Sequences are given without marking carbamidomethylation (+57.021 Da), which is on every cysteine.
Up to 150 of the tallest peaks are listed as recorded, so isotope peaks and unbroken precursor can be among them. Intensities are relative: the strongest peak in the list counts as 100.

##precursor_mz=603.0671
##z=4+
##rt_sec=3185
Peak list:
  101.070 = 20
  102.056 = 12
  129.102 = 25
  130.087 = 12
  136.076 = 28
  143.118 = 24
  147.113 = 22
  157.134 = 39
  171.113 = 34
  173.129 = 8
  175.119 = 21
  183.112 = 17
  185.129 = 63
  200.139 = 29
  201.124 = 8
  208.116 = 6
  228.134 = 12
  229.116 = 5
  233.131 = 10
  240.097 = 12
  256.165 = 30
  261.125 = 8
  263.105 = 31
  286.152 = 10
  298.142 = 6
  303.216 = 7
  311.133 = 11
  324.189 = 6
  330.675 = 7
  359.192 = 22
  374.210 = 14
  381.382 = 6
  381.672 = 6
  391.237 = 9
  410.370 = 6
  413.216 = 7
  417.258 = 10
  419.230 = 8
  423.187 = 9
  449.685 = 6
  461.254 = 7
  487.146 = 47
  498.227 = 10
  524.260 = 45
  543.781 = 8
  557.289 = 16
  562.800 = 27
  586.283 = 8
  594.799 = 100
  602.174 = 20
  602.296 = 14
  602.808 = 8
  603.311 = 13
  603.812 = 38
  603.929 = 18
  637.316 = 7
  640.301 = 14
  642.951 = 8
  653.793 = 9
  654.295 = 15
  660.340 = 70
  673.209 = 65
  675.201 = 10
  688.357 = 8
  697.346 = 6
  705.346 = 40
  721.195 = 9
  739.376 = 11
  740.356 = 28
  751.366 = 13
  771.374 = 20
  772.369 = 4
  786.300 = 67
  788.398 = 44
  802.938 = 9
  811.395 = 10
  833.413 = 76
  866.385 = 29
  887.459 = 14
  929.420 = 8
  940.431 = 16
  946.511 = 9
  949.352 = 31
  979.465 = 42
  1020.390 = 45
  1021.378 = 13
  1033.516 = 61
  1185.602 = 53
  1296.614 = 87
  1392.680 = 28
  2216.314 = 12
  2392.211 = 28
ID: ERPDLEAEKNNLIVQGADNKR (secure, 99%)
Calculated mass: 2408.2408 Da | Mass error: -0.6 ppm | Share of listed intensity explained: 23% | Cleavages seen: 13 of 20 | Species: Drosophila melanogaster | Measured neutral mass: 2408.239 Da | Residues whose order the peaks leave open: E1-R2, P3-D4, L5-E6, K9-N11, G16-D18
Assigned peaks: 101.070 immonium Q; 102.056 a(1); 175.119 y(1); 286.152 b(2); 303.216 y(2); 330.675 y(6) 2+; 417.258 y(3); 498.227 b(4); 586.283 y(5)-NH3; 640.301 b(11)-NH3 2+; 660.340 y(6); 705.346 b(12) 2+; 740.356 b(6); 771.374 y(7)-NH3; 788.398 y(7); 811.395 b(7); 887.459 y(8); 940.431 b(8); 1296.614 b(11); 1392.680 b(12)-NH3

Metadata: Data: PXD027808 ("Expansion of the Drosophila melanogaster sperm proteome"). Species: Drosophila melanogaster. Peptides were produced with trypsin as the protease. Which instrument? Q Exactive.